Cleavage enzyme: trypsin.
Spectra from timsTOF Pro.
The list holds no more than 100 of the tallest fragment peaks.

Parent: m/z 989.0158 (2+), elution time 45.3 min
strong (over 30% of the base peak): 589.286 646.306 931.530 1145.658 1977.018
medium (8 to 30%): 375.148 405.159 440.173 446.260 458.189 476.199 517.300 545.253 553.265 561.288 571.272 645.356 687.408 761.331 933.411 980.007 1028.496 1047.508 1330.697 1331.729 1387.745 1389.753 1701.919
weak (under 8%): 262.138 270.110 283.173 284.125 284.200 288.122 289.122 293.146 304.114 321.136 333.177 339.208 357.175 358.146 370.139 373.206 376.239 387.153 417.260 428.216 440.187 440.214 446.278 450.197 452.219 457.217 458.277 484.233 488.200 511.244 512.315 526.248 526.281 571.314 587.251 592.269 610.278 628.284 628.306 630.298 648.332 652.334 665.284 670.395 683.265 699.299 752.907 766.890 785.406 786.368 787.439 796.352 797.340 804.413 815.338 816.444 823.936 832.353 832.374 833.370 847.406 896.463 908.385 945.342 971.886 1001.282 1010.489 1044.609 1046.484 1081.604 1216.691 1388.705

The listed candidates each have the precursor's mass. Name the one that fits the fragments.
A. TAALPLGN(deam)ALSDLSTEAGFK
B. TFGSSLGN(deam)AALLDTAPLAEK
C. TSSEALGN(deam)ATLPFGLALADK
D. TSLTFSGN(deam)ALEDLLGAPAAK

Option C.

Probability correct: 99%
Peak annotations:
262.138 → y2
333.177 → y3
446.260 → y4
517.300 → y5
687.408 → y7
931.530 → y9
1044.609 → y10
1145.658 → y11
1216.691 → y12
1331.729 → y13
1701.919 → y17
405.159 → b4
476.199 → b5
589.286 → b6
646.306 → b7
761.331 → b8
832.374 → b9
933.411 → b10
1046.484 → b11
387.153 → b4-H2O
458.189 → b5-H2O
571.272 → b6-H2O
628.284 → b7-H2O
815.338 → b9-NH3
1028.496 → b11-H2O
561.288 → a6
980.007 → precursor-H2O²⁺
1977.018 → precursor
270.110 → internal SEA-H2O
288.122 → internal SEA
304.114 → internal SSE
357.175 → internal ALGN(deam)
375.148 → internal SSEA